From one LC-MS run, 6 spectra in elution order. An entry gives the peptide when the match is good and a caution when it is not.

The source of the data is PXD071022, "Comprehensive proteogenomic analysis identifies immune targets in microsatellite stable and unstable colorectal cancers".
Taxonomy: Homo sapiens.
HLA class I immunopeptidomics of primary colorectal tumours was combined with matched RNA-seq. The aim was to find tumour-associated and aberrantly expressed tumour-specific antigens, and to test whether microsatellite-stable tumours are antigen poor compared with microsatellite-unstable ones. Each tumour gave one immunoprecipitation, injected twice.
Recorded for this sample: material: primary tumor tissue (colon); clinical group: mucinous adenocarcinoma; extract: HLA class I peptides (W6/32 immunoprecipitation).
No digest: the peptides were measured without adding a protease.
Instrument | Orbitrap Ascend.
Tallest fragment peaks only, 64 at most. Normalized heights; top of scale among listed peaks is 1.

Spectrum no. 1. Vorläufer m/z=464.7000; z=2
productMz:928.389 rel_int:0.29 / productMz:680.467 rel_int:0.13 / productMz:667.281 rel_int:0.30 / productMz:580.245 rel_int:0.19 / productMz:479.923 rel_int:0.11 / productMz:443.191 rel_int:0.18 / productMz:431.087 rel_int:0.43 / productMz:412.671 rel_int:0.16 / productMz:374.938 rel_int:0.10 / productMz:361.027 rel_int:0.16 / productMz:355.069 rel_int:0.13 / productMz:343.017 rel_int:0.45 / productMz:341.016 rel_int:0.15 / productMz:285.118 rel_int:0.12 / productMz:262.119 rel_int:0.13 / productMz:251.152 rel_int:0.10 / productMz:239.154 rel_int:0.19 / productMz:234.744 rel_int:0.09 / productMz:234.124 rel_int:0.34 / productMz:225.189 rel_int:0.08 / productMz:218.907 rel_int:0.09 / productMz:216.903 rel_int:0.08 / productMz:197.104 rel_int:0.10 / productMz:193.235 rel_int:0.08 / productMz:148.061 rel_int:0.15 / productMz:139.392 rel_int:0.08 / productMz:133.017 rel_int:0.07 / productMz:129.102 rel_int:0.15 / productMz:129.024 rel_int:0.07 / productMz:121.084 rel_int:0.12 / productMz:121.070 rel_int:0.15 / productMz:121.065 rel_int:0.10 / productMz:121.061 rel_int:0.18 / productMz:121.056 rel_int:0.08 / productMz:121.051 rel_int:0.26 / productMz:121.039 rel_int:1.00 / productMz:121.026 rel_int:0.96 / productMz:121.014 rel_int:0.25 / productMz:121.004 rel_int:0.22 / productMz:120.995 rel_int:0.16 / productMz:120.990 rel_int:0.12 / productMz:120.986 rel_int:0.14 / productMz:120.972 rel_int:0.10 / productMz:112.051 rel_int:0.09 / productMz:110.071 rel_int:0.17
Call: NFSHGTHE
Probability: 90%
Modified residues: none; Molecular formula: C39H53N13O14; Bond coverage: 5 of 7; Protein match: Pyruvate kinase PKM (PKM, P14618)
Labelled peaks: 110.071 (immonium H), 148.061 (y1), 234.124 (a2), 262.119 (b2), 285.118 (y2), 443.191 (y4), 580.245 (y5), 667.281 (y6), 928.389 (precursor)

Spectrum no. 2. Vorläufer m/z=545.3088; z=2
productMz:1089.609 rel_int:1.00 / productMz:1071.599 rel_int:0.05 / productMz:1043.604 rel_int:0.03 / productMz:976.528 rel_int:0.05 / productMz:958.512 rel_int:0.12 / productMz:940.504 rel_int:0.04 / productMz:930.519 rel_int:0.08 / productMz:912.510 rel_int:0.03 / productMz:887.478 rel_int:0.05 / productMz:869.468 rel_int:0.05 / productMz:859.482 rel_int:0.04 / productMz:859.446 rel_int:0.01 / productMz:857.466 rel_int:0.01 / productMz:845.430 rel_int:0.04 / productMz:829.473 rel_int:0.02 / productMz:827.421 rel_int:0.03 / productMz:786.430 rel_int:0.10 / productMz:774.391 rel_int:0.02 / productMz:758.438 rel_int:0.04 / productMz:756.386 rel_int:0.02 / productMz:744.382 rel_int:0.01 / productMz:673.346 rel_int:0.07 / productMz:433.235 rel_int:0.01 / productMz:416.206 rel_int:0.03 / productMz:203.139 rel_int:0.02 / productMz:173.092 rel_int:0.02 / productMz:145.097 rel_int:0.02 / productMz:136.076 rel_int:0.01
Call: RMQKEITAL
Probability: 99%
Modified residues: none; Molecular formula: C46H84N14O14S; Bond coverage: 5 of 8
Labelled peaks: 203.139 (y2), 416.206 (b3), 673.346 (b5), 758.438 (a6), 786.430 (b6), 859.482 (a7), 869.468 (b7-H2O), 887.478 (b7), 930.519 (a8), 940.504 (b8-H2O), 958.512 (b8), 1089.609 (precursor)

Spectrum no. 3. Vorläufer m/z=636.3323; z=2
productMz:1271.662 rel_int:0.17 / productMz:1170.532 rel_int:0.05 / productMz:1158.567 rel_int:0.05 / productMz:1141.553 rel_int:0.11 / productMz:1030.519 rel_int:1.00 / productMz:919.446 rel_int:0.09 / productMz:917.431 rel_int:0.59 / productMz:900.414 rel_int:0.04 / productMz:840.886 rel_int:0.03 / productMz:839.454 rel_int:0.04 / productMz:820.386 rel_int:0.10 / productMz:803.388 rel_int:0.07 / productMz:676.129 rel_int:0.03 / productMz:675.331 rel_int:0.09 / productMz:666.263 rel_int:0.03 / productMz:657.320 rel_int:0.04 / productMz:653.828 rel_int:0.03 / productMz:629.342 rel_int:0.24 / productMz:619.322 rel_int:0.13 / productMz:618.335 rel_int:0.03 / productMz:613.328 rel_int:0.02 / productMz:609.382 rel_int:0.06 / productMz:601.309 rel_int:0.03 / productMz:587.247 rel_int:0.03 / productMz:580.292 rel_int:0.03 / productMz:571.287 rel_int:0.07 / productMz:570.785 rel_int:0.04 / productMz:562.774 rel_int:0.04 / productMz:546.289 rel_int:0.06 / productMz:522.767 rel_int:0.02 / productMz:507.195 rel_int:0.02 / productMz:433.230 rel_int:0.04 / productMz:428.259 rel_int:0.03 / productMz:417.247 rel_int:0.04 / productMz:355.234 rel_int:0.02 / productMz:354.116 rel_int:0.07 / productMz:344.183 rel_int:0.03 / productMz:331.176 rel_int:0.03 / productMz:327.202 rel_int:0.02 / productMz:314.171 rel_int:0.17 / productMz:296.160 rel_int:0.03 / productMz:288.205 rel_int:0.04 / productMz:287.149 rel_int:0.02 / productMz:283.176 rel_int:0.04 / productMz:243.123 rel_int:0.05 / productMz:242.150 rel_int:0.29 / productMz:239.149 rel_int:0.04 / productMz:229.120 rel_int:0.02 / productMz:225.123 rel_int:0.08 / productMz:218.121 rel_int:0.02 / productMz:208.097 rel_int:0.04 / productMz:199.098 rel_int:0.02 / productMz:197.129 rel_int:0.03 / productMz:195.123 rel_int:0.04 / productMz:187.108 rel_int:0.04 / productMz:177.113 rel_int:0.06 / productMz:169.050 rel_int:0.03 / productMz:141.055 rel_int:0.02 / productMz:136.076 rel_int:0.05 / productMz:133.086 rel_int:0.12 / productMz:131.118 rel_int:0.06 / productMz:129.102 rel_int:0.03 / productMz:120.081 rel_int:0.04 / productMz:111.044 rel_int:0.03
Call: IQINQEEERL
Probability: 99%
Modified residues: none; Molecular formula: C53H90N16O20; Bond coverage: 9 of 9; Protein match: RNA-binding protein 34 (RBM34, P42696)
Labelled peaks: 225.123 (b2-NH3), 242.150 (b2), 288.205 (y2), 355.234 (b3), 417.247 (y3), 546.289 (y4), 570.785 (b9 2+), 657.320 (y5-H2O), 675.331 (y5), 803.388 (y6), 900.414 (y7-NH3), 917.431 (y7), 1030.519 (y8), 1141.553 (y9-NH3), 1158.567 (y9), 1271.662 (precursor)

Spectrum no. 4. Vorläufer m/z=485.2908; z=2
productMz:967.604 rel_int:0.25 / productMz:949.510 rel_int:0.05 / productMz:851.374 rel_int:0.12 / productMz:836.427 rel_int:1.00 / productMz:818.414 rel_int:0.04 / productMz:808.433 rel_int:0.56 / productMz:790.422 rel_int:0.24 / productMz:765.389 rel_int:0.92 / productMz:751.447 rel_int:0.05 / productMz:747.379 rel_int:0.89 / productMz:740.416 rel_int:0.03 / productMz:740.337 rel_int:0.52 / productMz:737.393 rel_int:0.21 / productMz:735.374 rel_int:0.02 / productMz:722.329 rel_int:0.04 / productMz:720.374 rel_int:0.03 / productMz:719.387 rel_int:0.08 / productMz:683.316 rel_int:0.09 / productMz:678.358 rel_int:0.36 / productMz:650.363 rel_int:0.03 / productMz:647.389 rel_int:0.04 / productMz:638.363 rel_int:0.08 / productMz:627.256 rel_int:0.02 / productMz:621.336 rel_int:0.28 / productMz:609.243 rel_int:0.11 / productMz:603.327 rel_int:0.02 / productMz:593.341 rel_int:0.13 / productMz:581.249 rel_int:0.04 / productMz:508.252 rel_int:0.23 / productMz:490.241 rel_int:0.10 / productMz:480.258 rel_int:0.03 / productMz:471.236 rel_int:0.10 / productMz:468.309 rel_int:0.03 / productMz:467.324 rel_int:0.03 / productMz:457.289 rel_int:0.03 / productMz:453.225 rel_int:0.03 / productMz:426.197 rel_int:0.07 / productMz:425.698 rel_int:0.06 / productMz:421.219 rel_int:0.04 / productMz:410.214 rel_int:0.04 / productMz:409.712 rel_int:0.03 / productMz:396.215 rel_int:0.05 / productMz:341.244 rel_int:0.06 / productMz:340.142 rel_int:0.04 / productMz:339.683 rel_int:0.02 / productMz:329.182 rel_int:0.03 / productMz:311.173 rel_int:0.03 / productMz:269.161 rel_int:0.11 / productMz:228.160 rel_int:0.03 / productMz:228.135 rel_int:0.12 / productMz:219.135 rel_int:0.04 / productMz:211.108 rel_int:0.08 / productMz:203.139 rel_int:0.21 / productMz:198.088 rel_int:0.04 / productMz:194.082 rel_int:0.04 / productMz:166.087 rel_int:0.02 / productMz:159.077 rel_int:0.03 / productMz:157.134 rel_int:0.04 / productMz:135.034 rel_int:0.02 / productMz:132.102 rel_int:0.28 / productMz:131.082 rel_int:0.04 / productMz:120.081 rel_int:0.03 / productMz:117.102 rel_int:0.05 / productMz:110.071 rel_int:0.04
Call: none found
Several fragments fit a peptide of similar m/z: RTYSLGSAL, charge 2, m/z 484.26; its peaks: 132.102 (y1), 203.139 (y2), 421.219 (b3), 508.252 (b4), 621.336 (b5), 678.358 (b6), 765.389 (b7), 836.427 (b8)

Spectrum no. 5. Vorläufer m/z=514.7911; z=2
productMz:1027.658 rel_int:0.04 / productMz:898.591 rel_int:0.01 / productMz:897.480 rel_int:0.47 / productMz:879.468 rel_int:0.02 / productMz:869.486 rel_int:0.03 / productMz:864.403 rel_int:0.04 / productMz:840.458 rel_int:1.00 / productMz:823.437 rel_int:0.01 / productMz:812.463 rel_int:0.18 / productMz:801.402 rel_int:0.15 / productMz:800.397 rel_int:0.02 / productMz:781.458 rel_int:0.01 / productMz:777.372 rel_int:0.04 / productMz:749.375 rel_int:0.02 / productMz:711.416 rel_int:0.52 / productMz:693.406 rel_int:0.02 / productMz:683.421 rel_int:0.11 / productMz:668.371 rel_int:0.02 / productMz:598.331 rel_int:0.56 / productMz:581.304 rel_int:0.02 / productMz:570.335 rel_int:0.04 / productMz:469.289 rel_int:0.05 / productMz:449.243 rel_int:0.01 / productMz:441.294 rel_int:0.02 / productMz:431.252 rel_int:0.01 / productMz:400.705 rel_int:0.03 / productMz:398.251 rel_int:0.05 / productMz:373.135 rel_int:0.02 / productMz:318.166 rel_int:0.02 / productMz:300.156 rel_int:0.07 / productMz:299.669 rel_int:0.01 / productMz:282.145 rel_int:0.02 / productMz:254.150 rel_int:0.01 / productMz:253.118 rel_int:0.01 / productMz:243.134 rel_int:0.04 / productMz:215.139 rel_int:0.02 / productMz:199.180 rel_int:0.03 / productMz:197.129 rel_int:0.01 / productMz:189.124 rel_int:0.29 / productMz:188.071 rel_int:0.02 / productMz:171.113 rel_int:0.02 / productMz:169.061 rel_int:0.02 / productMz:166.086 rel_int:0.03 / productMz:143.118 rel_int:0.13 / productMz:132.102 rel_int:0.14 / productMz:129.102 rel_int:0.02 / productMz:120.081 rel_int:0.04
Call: RLQAEIEGL
Probability: 98%
Modified residues: none; Molecular formula: C44H77N13O15; Bond coverage: 6 of 8; Protein match: Keratin, type II cytoskeletal 8 (KRT8, P05787)
Labelled peaks: 132.102 (y1), 171.113 (y2-H2O), 189.124 (y2), 215.139 (int EI-CO), 243.134 (int EI), 299.669 (b5 2+), 300.156 (y3-H2O), 318.166 (y3), 398.251 (b3), 431.252 (y4), 441.294 (a4), 449.243 (b8 2+), 469.289 (b4), 570.335 (a5), 581.304 (b5-NH3), 598.331 (b5), 683.421 (a6), 693.406 (b6-H2O), 711.416 (b6), 812.463 (a7), 823.437 (b7-NH3), 840.458 (b7), 869.486 (a8), 879.468 (b8-H2O), 897.480 (b8)

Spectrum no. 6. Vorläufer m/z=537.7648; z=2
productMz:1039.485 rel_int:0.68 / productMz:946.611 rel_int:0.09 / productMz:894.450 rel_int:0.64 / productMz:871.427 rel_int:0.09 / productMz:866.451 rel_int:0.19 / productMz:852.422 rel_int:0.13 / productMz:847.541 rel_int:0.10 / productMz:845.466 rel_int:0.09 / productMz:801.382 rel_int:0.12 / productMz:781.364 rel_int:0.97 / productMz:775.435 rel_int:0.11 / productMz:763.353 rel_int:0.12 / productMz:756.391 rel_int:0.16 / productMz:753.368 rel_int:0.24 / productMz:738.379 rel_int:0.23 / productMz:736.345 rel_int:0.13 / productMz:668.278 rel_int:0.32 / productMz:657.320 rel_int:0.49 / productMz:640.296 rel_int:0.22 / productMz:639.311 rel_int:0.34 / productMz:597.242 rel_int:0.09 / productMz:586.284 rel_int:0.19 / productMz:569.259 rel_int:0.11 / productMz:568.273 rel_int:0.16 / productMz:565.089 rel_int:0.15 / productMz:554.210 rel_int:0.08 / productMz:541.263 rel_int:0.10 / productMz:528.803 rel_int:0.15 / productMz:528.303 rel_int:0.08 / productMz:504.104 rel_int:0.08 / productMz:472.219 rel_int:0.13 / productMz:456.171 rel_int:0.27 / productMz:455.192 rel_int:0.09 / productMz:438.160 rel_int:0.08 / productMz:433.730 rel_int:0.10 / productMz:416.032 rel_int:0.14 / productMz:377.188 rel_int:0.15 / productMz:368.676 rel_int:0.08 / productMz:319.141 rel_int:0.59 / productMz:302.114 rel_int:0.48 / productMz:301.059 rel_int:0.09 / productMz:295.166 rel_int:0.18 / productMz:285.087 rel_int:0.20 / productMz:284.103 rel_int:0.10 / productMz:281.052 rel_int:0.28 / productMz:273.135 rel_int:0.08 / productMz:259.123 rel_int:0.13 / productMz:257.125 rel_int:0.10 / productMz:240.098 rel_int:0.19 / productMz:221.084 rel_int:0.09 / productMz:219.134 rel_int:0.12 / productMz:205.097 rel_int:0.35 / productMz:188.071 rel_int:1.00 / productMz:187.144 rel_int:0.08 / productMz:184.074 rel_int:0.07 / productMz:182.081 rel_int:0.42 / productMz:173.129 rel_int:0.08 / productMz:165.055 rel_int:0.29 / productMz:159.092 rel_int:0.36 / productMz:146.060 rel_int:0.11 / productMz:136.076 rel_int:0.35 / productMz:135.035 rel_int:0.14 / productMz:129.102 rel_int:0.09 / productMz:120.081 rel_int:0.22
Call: QQTDIAVNW
Probability: 99%
Modified residues: none; Molecular formula: C47H71N13O16; Bond coverage: 5 of 8; Protein match: Histone deacetylase 1 (HDAC1, Q13547)
Labelled peaks: 159.092 (immonium W), 205.097 (y1), 240.098 (b2-NH3), 257.125 (b2), 302.114 (y2-NH3), 319.141 (y2), 455.192 (b4-H2O), 456.171 (b4-NH3), 472.219 (y4-NH3), 568.273 (b5-H2O), 569.259 (b5-NH3), 586.284 (b5), 639.311 (b6-H2O), 640.296 (b6-NH3), 657.320 (b6), 738.379 (b7-H2O), 756.391 (b7), 801.382 (y7-NH3), 852.422 (b8-H2O)